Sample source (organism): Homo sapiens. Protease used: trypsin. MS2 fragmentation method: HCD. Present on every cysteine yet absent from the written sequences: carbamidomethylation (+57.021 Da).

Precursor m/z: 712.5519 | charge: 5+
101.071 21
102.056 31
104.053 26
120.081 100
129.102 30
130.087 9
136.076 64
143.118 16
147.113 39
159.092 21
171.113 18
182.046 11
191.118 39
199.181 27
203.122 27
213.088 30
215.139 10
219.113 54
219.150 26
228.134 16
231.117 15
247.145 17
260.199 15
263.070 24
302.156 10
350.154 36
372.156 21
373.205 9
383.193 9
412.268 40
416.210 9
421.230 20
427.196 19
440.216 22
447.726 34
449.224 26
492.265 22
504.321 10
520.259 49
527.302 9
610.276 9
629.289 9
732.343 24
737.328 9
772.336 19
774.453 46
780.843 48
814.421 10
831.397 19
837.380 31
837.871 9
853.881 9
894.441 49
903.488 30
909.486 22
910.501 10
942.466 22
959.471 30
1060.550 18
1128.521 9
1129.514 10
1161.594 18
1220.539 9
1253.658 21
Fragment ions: 101.071: Imm-Q | 102.056: Imm-E | 104.053: Imm-M | 120.081: Imm-F | 129.102: y1-H2O | 130.087: y1-NH3 | 143.118: int. VA-CO | 147.113: y1 | 171.113: int. VA | 191.118: a2 | 203.122: int. MV-CO | 213.088: int. PD | 215.139: int. TI | 219.113: b2 | 228.134: int. VQ | 231.117: int. MV | 302.156: int. AMV | 350.154: b3 | 383.193: int. VAPD | 412.268: y3 | 421.230: a4 | 440.216: int. PDVQ | 449.224: b4 | 492.265: a5 | 520.259: b5 | 527.302: y4 | 629.289: y11++ | 732.343: b7 | 737.328: y13++ | 772.336: y14-NH3++ | 780.843: y14++ | 837.380: y15++ | 942.466: y8 | 959.471: b9 | 1128.521: y10
Top hit: FAMVAPDVQIEDGKGTILISSEEGETEANN[Deamidated]HKK - 90% or FAMVAPDVQIEDGKGTILISSEEGETEAN[Deamidated]NHKK - 10%
Too few site-determining ions to place the modification firmly.
Modifications: deamidation on N30; Elemental formula: C152H244N40O56S; Monoisotopic mass: 3557.7196 Da; Precursor mass error: +1.0 ppm; Protein match: SUMO-activating enzyme subunit 2 (UBA2, Q9UBT2); Species: Homo sapiens